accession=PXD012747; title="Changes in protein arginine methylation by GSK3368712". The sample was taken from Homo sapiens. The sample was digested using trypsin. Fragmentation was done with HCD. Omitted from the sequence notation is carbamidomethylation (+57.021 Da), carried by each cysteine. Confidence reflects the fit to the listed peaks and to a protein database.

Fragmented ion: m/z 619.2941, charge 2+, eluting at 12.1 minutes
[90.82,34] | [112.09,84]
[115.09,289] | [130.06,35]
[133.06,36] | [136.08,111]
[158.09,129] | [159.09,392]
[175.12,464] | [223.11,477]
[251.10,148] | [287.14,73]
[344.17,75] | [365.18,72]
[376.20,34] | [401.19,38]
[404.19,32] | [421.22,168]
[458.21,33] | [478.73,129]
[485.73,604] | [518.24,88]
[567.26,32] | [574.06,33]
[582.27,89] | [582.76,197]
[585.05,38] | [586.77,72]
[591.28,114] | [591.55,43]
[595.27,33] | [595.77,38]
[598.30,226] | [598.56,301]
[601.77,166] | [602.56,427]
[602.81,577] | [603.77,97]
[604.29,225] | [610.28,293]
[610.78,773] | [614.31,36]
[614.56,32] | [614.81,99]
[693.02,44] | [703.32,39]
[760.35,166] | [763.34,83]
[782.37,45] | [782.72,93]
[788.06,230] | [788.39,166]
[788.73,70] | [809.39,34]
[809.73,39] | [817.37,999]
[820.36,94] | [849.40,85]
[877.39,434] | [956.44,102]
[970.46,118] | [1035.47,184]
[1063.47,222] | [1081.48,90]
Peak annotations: {"y1 +R": 175.12, "y8": 703.32, "y9 +G": 760.35, "y10 +G": 817.37, "b2 +SY": 251.10, "b3 +R[Methyl]": 421.22, "b9": 763.34, "b10 +G": 820.36, "b11 +G": 877.39, "b12 +W": 1063.47, "y1-17": 158.09, "y2-17": 344.17, "y3-17": 401.19, "y4-17": 458.21, "y11-17": 970.46, "y11-17(2+)": 485.73, "y12-17(2+)": 567.26, "b3-17": 404.19, "b5-17": 518.24, "a2": 223.11, "a11": 849.40, "a12": 1035.47, "prec-18(2+)": 610.28, "prec-17(2+)": 610.78, "R-17 immonium": 112.09, "Y immonium": 136.08, "W immonium": 159.09}
Putative peptide: SYR[Methyl]GGGGGGGGWR
Chance of being right: 99%
Runners-up: -
Elemental formula: C52H76N20O16; Explained intensity: 59%; Bond coverage: 8 of 12; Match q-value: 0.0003; Source protein: Transformer-2 protein homolog beta (TRA2B, P62995); Location: 239-251; Stretches of unproven order: S1-Y2